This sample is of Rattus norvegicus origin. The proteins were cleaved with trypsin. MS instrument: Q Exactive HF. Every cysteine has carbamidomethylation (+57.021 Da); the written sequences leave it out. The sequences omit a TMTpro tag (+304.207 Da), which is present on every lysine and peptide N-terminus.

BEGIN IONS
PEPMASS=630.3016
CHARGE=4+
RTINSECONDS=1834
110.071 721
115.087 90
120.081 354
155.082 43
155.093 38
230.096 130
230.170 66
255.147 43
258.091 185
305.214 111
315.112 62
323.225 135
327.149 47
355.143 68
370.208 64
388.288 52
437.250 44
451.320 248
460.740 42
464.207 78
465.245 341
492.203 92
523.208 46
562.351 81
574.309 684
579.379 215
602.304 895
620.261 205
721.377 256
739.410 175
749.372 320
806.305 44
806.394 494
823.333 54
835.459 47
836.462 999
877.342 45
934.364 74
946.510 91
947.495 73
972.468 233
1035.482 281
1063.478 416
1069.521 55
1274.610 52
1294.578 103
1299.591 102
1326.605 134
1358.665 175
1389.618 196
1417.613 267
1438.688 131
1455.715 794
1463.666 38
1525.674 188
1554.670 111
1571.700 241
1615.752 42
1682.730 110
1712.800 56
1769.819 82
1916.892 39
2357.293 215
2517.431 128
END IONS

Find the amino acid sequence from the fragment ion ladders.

In neutral form, the 4+ precursor at m/z 630.3016 has a mass of 2517.177 Da.

y series, reading in from the C-terminus, initial value water plus a proton (19.018):
y1 451.320: +432.302 = K(+304.21)
y2 579.379: +128.059 = Q
y3 739.410: +160.031 = C(+57.02)
y4 836.462: +97.052 = P
y? 1358.665: +522.203 = a gap, not read here
y? 1455.715: +97.050 = P
y? 1615.752: +160.037 = C(+57.02)
y? 1712.800: +97.048 = P
y? 1769.819: +57.019 = G
y? 1916.892: +147.073 = F
The last y ion falls 601.29 short of MH+, which corresponds to tentatively C(+57.02) + H, after taking off the terminal +304.21, order unknown

b ladder (N-terminus first), start = proton (1.007):
b1 465.245: +464.238 = C(+57.02) with the terminal +304.21
b2 602.304: +137.059 = H
b3 749.372: +147.068 = F
b4 806.394: +57.022 = G
b6 1063.478: +257.084 = tentatively C(+57.02) + P, or E + Q, order unknown
b? 1417.613: +354.135 = a gap, not read here
b? 1554.670: +137.057 = H
b? 1682.730: +128.060 = Q

Joining the ladders at b 1417.613 and y 1358.665: 257.09 = tentatively C(+57.02) + P, or E + Q, order unknown

These steps get as far as CHFGPCP(257.09 Da)HQPCQK, leaving the gaps open.

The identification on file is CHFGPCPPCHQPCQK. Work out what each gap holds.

257.09 = PC[Carbamidomethyl] (calculated 257.083)
The whole peptide comes to 2517.178 Da, against 2517.177 measured.

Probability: 0.99
Fragment matches: y4 836.462; b2 602.304; y9 1455.715; H immonium 110.071; a2 574.309; b4 806.394; b6 1063.478; F immonium 120.081; b1 465.245; b3 749.372; a6 1035.482; b9 1417.613; a3 721.377; y1 451.320; y2 579.379; int. PPCHQ 620.261; a9 1389.618; int. PC 258.091; y3 739.410; y8 1358.665; y9-NH3 1438.688; int. PC-CO 230.096; b10 1554.670; whole tag 305.214; b11 1682.730; int. PPCH 492.203; y12 1769.819; y2-NH3 562.351; y5-NH3 947.495; int. PCP 355.143; y3^2 370.208; int. GPC 315.112; y11 1712.800; int. PCHQ 523.208; a1 437.250; int. GP 155.082; y10 1615.752; y13 1916.892